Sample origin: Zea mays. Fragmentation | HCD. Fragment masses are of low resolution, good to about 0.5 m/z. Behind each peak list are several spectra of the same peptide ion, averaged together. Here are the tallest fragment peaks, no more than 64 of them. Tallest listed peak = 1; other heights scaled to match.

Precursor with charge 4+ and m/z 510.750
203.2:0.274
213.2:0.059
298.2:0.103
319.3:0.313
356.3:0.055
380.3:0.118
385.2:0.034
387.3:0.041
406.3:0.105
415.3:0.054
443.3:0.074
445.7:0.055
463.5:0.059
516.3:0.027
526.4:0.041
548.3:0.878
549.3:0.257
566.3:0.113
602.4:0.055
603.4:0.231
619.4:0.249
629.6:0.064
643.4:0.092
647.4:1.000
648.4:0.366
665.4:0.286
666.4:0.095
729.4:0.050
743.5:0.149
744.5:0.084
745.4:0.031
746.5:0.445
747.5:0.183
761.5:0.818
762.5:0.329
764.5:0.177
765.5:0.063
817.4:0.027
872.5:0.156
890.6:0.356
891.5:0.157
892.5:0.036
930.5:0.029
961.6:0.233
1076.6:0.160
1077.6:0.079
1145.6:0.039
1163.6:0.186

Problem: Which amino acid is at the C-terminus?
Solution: Lysine (K).

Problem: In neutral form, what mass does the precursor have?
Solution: The expression (m/z − 1.00728) × 4 evaluates to 2038.971 Da.

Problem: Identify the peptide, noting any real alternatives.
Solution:
  EQGHNVVLSDAEGTFHATK	99%

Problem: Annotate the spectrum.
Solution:
y3 319.3
y5 603.4
y7 761.5
y8 890.6
y9 961.6
y10 1076.6
y11 1163.6
b5 566.3
b6 665.4
b7 764.5
y7-H2O 743.5
y8-H2O 872.5
y11-H2O 1145.6
b3-NH3 298.2
b5-H2O 548.3
b6-H2O 647.4
b7-H2O 746.5
b6-H2O isotope 648.4
b6 isotope 666.4
y7 isotope 762.5
b7 isotope 765.5
y8 isotope 891.5
y10 isotope 1077.6

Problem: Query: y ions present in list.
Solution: y3, y5, y7, y8, y9, y10 and y11.